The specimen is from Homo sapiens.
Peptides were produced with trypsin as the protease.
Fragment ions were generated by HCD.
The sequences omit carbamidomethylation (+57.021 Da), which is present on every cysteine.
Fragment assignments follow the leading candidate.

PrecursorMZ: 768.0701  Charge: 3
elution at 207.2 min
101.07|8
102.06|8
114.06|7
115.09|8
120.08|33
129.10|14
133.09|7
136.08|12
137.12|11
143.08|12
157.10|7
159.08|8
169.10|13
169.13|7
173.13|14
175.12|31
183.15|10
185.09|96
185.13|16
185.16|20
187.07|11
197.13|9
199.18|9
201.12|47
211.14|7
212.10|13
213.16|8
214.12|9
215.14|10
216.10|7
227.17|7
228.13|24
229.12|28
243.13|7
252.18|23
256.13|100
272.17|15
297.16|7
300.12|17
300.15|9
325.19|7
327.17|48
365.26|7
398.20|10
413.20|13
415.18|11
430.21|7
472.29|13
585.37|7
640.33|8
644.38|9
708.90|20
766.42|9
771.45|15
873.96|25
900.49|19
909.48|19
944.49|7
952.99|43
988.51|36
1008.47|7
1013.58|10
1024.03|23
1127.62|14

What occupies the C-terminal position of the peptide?
R, that is, arginine.

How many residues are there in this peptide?
It has 21 residues.

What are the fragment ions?
y1: 175.12
y10(2+): 644.38
y11(2+): 708.90
y12(2+): 766.42
y14(2+): 873.96
y15(2+): 909.48
y16(2+): 952.99
y17(2+): 988.51
y18(2+): 1024.03
b1: 114.06
b2: 185.09
b3: 256.13
b4: 327.17
b5: 398.20
y16-NH3(2+): 944.49
a2: 157.10
a3: 228.13
AA-CO internal: 115.09
AA internal: 143.08
AS internal: 159.08
AAA internal: 214.12
EL-CO internal: 215.14
SQ internal: 216.10
EL internal: 243.13
immonium Q: 101.07
immonium E: 102.06
immonium F: 120.08

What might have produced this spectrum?
1) [Acetyl]-AAAAASASQDELNQLERVFLR (secure, 99%)

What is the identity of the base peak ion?
The ion at m/z 256.13 is b3, corresponding to the first 3 residues (AAA), charge 1+.

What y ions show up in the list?
y1, y10, y11, y12, y14, y15, y16, y17 and y18.

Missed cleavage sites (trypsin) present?
1, after R17.

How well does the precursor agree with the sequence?
Since the calculated m/z is 768.0644, the error works out to +7.4 ppm.